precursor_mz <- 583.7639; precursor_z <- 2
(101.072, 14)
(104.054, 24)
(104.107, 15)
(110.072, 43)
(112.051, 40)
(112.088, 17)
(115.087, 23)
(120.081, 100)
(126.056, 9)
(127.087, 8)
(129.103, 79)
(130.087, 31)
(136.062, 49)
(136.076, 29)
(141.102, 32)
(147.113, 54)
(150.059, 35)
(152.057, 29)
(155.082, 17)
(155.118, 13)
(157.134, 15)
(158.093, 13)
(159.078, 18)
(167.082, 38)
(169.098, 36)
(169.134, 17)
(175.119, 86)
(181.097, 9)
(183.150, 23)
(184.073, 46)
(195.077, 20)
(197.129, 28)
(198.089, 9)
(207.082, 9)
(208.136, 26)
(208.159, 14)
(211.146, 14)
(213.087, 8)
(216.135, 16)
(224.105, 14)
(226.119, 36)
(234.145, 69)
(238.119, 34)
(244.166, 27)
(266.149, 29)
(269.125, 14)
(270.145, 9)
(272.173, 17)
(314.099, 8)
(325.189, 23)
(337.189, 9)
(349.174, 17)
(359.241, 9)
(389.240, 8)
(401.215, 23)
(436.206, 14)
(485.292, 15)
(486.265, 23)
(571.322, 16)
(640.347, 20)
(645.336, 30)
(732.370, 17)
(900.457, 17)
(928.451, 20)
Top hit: APS[Phospho]VSPFPER [98%]
Mods: phosphorylation on S3; Molecular formula: C49H76N13O18P; Explained intensity: 25%; Backbone bonds with an ion: 5 of 9; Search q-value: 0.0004; Taxon: Neurospora crassa
Peak identities:
y1: 175.119
y3: 401.215
y5: 645.336
y6: 732.370
b2: 169.098
y1-NH3: 158.093
y8-H3PO4: 900.457
b3-H3PO4: 238.119
b4-H3PO4: 337.189
a2: 141.102
immonium R-NH3: 112.088
immonium F: 120.081

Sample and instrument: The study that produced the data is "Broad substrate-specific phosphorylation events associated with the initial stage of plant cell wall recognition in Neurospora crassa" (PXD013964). Species of origin: Neurospora crassa. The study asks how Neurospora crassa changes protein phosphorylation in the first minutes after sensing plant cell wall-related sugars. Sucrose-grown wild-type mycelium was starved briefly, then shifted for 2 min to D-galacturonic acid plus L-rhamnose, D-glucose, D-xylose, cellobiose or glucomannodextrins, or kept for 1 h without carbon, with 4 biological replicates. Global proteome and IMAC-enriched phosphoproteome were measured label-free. The enzyme used for digestion was trypsin. The peptides were measured on Q Exactive.